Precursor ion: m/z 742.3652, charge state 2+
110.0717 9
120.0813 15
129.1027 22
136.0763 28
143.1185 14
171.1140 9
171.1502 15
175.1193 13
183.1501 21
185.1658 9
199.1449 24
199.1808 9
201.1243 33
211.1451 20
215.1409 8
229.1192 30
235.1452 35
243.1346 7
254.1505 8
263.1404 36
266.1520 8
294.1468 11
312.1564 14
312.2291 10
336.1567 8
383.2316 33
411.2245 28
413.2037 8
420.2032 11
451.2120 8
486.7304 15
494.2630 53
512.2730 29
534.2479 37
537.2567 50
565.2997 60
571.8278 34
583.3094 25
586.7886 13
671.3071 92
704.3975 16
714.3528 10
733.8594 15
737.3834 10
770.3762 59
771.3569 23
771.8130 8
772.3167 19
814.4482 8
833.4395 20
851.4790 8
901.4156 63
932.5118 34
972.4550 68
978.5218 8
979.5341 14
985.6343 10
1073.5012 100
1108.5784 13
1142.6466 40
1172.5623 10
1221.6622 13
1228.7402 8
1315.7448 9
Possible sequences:
#1 [Gln->pyro-Glu]-QSLVTAMVHNMNR [99%]
Mods: cyclisation to pyroglutamate on the N-terminus; Monoisotopic mass: 1482.7072 Da; Mass error: +5.9 ppm; Cleavages seen: 9 of 12; Protein match: Lipoprotein, putative (DVU_3352, Q725S2); Location: 86-98; Precursor neutral mass: 1482.716 Da; Order not shown by the fragments: Q1-L3, M11-N12
Fragment ions:
110.0717 9 imm. H
120.0813 15 unknown
129.1027 22 unknown
136.0763 28 unknown
143.1185 14 unknown
171.1140 9 unknown
171.1502 15 unknown
175.1193 13 y1
183.1501 21 unknown
185.1658 9 unknown
199.1449 24 unknown
199.1808 9 unknown
201.1243 33 internal SL
211.1451 20 unknown
215.1409 8 unknown
229.1192 30 unknown
235.1452 35 unknown
243.1346 7 unknown
254.1505 8 unknown
263.1404 36 unknown
266.1520 8 unknown
294.1468 11 b3-H2O
312.1564 14 b3
312.2291 10 unknown
336.1567 8 unknown
383.2316 33 a4
411.2245 28 b4
413.2037 8 unknown
420.2032 11 y3
451.2120 8 y7++
486.7304 15 y8++
494.2630 53 b5-H2O
512.2730 29 b5
534.2479 37 y4
537.2567 50 y9++
565.2997 60 b6-H2O
571.8278 34 unknown
583.3094 25 b6
586.7886 13 y10++
671.3071 92 y5
704.3975 16 unknown
714.3528 10 b7
733.8594 15 unknown
737.3834 10 unknown
770.3762 59 y6
771.3569 23 unknown
771.8130 8 unknown
772.3167 19 unknown
814.4482 8 unknown
833.4395 20 unknown
851.4790 8 unknown
901.4156 63 y7
932.5118 34 unknown
972.4550 68 y8
978.5218 8 unknown
979.5341 14 unknown
985.6343 10 unknown
1073.5012 100 y9
1108.5784 13 unknown
1142.6466 40 unknown
1172.5623 10 y10
1221.6622 13 unknown
1228.7402 8 unknown
1315.7448 9 unknown
Probably mixed in: DLLPIVEGSVVNTK, charge 2, m/z 742.43; its peaks: 229.1192: b2, 704.3975: y7, 833.4395: y8, 932.5118: y9, 1142.6466: y11

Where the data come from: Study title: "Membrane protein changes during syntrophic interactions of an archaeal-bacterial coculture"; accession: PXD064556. The study covers Nitratidesulfovibrio vulgaris str. Hildenborough and Methanococcus maripaludis S2. The sample: material: whole cells; medium: CCMA medium, anaerobic, 37 °C; time: stationary phase. Digestion protease: trypsin. Mass spectrometer Orbitrap Exploris 480, fragmentation HCD.